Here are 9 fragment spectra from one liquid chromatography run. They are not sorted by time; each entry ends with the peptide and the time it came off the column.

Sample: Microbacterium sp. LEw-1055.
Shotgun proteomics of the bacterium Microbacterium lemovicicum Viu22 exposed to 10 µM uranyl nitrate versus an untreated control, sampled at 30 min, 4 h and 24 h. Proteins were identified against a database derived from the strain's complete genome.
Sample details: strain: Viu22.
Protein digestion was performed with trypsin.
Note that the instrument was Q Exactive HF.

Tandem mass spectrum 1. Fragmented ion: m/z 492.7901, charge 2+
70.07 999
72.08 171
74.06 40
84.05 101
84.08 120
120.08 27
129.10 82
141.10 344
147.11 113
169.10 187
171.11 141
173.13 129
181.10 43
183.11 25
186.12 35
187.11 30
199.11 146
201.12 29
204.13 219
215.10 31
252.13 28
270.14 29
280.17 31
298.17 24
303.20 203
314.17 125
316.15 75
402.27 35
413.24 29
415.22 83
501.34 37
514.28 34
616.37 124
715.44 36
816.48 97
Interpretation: APTVDVVVGK
Certainty: very high, 99%
Interpreted peaks: immonium P at 70.07, immonium V at 72.08, immonium T at 74.06, immonium K-NH3 at 84.08, y1-H2O at 129.10, a2 at 141.10, y1 at 147.11, b2 at 169.10, internal PT-CO at 171.11, internal TV-CO at 173.13, internal PT-H2O at 181.10, internal TV-H2O at 183.11, y2-H2O at 186.12, y2-NH3 at 187.11, internal PT at 199.11, internal TV at 201.12, y2 at 204.13, internal VD at 215.10, b3-H2O at 252.13, b3 at 270.14, internal PTV-H2O at 280.17, internal PTV at 298.17, y3 at 303.20, internal VDV at 314.17, internal TVD at 316.15, y4 at 402.27, internal TVDV at 415.22, y5 at 501.34, y6 at 616.37, y7 at 715.44, y8 at 816.48
Retention time: 49.0 min

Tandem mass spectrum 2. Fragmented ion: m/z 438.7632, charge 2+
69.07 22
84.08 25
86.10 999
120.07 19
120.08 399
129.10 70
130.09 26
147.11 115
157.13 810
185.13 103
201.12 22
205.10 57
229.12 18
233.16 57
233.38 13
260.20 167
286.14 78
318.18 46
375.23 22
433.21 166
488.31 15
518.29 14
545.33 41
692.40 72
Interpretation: AIFGLDIK
Certainty: very high, 99%
Interpreted peaks: immonium K-NH3 at 84.08, immonium L/I at 86.10, immonium F at 120.08, y1-H2O at 129.10, y1-NH3 at 130.09, y1 at 147.11, a2 at 157.13, b2 at 185.13, internal LD-CO at 201.12, internal FG at 205.10, internal LD at 229.12, y2 at 260.20, internal GLD at 286.14, internal IFG at 318.18, y3 at 375.23, internal FGLD at 433.21, y4 at 488.31, y5 at 545.33, y6 at 692.40
Retention time: 89.0 min

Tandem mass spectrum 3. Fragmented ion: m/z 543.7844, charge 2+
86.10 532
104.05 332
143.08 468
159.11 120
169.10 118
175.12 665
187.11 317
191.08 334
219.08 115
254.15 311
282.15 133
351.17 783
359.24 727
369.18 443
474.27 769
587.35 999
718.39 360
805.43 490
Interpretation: [Gln->pyro-Glu]-QAVSMIDAIR
Certainty: very high, 99%
Interpreted peaks: immonium L/I at 86.10, immonium M at 104.05, internal VS-CO at 159.11, internal VS-H2O at 169.10, y1 at 175.12, internal VS at 187.11, internal SM-CO at 191.08, internal SM at 219.08, a3 at 254.15, b3 at 282.15, b4-H2O at 351.17, y3 at 359.24, b4 at 369.18, y4 at 474.27, y5 at 587.35, y6 at 718.39, y7 at 805.43
Retention time: 97.0 min

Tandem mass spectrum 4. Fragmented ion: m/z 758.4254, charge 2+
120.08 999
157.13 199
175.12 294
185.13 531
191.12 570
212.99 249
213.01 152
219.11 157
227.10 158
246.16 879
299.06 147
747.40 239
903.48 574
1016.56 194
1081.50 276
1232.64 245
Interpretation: LAVTDLGVTTIADAR
Certainty: very high, 99%
Interpreted peaks: a2 at 157.13, y1 at 175.12, b2 at 185.13, y2 at 246.16, y7 at 747.40, y9 at 903.48, y10 at 1016.56, y12 at 1232.64
Retention time: 89.8 min

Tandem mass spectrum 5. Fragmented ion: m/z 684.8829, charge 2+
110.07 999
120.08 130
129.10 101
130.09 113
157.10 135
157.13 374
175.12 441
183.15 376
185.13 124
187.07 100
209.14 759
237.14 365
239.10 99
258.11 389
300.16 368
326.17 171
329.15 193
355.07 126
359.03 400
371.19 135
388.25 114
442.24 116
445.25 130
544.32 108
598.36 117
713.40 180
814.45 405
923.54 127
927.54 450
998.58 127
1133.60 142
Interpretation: ALDAAIQAAVVGNR
Certainty: very high, 99%
Interpreted peaks: a2 at 157.13, y1 at 175.12, b2 at 185.13, internal DAA at 258.11, b3 at 300.16, b4 at 371.19, b5 at 442.24, y4 at 445.25, y5 at 544.32, y8 at 814.45, y9 at 927.54, y10 at 998.58
Retention time: 76.7 min

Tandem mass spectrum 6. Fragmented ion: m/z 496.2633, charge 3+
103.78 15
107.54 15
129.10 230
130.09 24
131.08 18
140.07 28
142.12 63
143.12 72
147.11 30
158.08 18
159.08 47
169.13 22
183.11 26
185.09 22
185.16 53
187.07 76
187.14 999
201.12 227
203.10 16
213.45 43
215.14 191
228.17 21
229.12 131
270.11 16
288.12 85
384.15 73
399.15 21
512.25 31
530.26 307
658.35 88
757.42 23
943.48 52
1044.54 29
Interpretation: TLVETGEVKPGNDK
Certainty: very high, 99%
Interpreted peaks: y1-H2O at 129.10, y1-NH3 at 130.09, internal TG-CO at 131.08, y1 at 147.11, internal TG at 159.08, internal GE at 187.07, a2 at 187.14, internal VE-CO at 201.12, b2 at 215.14, internal VK at 228.17, internal VE at 229.12, internal ETG-H2O at 270.11, internal ETG at 288.12, internal PGND at 384.15, y5-H2O at 512.25, y5 at 530.26, y6 at 658.35, y7 at 757.42, y9 at 943.48, y10 at 1044.54
Retention time: 31.1 min

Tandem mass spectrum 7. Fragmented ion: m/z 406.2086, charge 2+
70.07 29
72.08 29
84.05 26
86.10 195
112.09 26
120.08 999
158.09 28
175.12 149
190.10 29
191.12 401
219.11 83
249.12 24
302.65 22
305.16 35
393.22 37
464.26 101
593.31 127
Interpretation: AFEAAFR
Certainty: very high, 98%
Interpreted peaks: immonium E-H2O at 84.05, immonium R-NH3 at 112.09, immonium F at 120.08, y1-NH3 at 158.09, y1 at 175.12, a2 at 191.12, b2 at 219.11, y2-NH3 at 305.16, y3 at 393.22, y4 at 464.26
Retention time: 51.3 min

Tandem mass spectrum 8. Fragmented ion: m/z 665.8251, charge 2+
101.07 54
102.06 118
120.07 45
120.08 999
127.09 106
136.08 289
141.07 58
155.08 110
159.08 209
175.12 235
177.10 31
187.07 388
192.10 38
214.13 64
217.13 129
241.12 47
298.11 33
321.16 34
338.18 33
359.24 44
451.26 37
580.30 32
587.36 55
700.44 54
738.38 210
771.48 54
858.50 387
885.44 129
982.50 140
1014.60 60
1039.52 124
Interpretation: SGFGPFASEIYR
Certainty: very high, 99%
Interpreted peaks: immonium E at 102.06, immonium F at 120.08, internal GP-CO at 127.09, immonium Y at 136.08, internal AS-H2O at 141.07, internal GP at 155.08, internal AS at 159.08, y1 at 175.12, y2-NH3 at 321.16, y2 at 338.18, y3 at 451.26, y6 at 738.38, y7 at 885.44, y8 at 982.50, y9 at 1039.52
Retention time: 88.2 min

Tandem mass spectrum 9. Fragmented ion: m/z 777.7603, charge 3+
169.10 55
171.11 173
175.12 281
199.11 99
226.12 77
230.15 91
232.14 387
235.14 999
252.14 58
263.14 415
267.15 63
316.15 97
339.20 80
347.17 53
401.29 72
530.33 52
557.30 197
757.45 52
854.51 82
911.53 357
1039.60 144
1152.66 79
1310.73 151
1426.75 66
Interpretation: YVVTDVTKDGTLQGPNLELLR
Certainty: very high, 99%
Interpreted peaks: y1 at 175.12, internal TK at 230.15, a2 at 235.14, b2 at 263.14, internal VTD at 316.15, y3 at 401.29, y4 at 530.33, y6 at 757.45, y7 at 854.51, y8 at 911.53, y9 at 1039.60, y10 at 1152.66, y12 at 1310.73
Retention time: 92.4 min